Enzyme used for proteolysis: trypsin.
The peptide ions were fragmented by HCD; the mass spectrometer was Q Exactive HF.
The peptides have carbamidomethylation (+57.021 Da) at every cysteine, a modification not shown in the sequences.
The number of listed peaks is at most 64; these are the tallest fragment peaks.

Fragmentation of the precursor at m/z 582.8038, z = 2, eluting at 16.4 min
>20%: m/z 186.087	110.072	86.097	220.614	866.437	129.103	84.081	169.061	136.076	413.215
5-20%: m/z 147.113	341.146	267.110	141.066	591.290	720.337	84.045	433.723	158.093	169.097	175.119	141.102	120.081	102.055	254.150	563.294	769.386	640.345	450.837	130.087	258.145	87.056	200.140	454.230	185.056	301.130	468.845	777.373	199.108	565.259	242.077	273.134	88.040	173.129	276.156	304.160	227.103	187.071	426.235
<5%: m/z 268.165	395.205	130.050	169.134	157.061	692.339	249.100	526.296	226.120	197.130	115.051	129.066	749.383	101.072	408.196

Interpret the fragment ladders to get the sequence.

Neutral mass 1163.593 Da (precursor m/z 582.8038, 2+).

y series (read from the C-terminus; start 19.018, water plus a proton):
y1 147.113: +128.095 = K
y2 276.156: +129.043 = E
y3 413.215: +137.059 = H
y4 526.296: +113.081 = L/I
y5 640.345: +114.049 = N
y6 769.386: +129.041 = E
y7 866.437: +97.051 = P
Gap between the last y ion and the whole peptide (MH+): 298.16 = a gap (residues unknown)

That gives {298.16}PENLHEK; these steps do not settle the rest. L is written for L/I.

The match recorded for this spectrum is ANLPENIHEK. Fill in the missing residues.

298.16 Da is ANL, whose residues add up to 298.164.
Total: 1163.593 Da calculated, 1163.593 Da from the precursor.

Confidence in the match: confident
Marked peaks: 84.045 (immonium E-H2O), 84.081 (immonium K-NH3), 86.097 (immonium L/I), 87.056 (immonium N), 102.055 (immonium E), 110.072 (immonium H), 129.103 (y(1)-H2O), 130.087 (y(1)-NH3), 147.113 (y(1)), 158.093 (a(2)), 169.061 (b(2)-NH3), 186.087 (b(2)), 199.108 (internal-PE-CO), 227.103 (internal-PE), 249.100 (internal-HE-H2O), 258.145 (y(2)-H2O), 267.110 (internal-HE), 276.156 (y(2)), 341.146 (internal-PEN), 395.205 (y(3)-H2O), 413.215 (y(3)), 433.723 (y(7)++), 454.230 (internal-NLPE), 526.296 (y(4)), 591.290 (internal-PENIH), 640.345 (y(5)), 720.337 (internal-PENIHE), 769.386 (y(6)), 866.437 (y(7))